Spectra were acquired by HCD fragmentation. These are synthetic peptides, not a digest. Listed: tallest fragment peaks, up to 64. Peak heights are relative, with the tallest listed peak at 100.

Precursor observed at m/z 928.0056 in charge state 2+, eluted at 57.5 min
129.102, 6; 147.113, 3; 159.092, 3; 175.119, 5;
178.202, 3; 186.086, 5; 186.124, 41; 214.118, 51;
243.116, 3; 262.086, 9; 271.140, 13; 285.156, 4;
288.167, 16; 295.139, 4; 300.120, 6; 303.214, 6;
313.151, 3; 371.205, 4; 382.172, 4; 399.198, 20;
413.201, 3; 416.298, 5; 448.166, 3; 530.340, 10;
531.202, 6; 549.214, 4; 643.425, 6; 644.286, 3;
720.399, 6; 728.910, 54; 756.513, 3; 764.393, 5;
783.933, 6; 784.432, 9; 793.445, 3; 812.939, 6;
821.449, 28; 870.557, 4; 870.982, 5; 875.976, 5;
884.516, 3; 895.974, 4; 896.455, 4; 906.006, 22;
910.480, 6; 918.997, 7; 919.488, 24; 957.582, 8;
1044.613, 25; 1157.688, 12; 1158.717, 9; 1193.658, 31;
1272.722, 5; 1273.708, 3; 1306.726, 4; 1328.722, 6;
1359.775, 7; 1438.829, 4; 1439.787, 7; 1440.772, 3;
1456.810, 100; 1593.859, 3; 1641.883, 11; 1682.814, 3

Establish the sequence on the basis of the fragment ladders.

Taking the precursor at m/z 928.0056 with its charge of 2+, we get a neutral mass of 1853.997 Da.

y series, C-terminal residue first, counted from water plus a proton (19.018):
y1 147.113: +128.095 = K
y2 303.214: +156.101 = R
y3 416.298: +113.084 = L/I
y4 530.340: +114.042 = N
y5 643.425: +113.085 = L/I
y6 756.513: +113.088 = L/I
y7 870.557: +114.044 = N
y8 957.582: +87.025 = S
y9 1044.613: +87.031 = S
y10 1157.688: +113.075 = L/I
y11 1272.722: +115.034 = D
y13 1456.810: +184.088 = a gap consistent with P + S
y15 1641.883: +185.073 = a gap consistent with A + N, or G + Q
From the final y ion to the full peptide (MH+): 213.12 = a gap consistent with G + R, or N + V

b ladder, read from the N-terminal end, beginning with a proton (1.007):
b2 214.118: +213.111 = a gap consistent with G + R, or N + V
b3 271.140: +57.022 = G
b4 399.198: +128.058 = Q

What the steps support is <213.111>GQ<184.088>DLSSNLLNLRK; they leave the rest open. Read L as L or I.

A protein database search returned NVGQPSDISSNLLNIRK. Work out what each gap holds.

- NV: calculated 213.111, observed 213.111
- PS: calculated 184.085, observed 184.088
Its calculated mass is 1853.996 Da, and the precursor gives 1853.997.

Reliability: 99%
Peak identities:
129.102,y1-H2O
147.113,y1
186.086,int(GQ)
186.124,a2
214.118,b2
271.140,b3
285.156,int(VGQ)
295.139,int(QPS-H2O)
300.120,int(PSD)
303.214,y2
313.151,int(QPS)
371.205,a4
382.172,b4-NH3
399.198,b4
413.201,int(PSDI)
416.298,y3
530.340,y4
643.425,y5
720.399,y13-NH3++
728.910,y13++
756.513,y6
783.933,y14-H2O++
784.432,y14-NH3++
812.939,y15-NH3++
821.449,y15++
870.557,y7
870.982,y16++
918.997,parent-H2O++
919.488,parent-NH3++
957.582,y8
1044.613,y9
1157.688,y10
1272.722,y11
1439.787,y13-NH3
1456.810,y13
1641.883,y15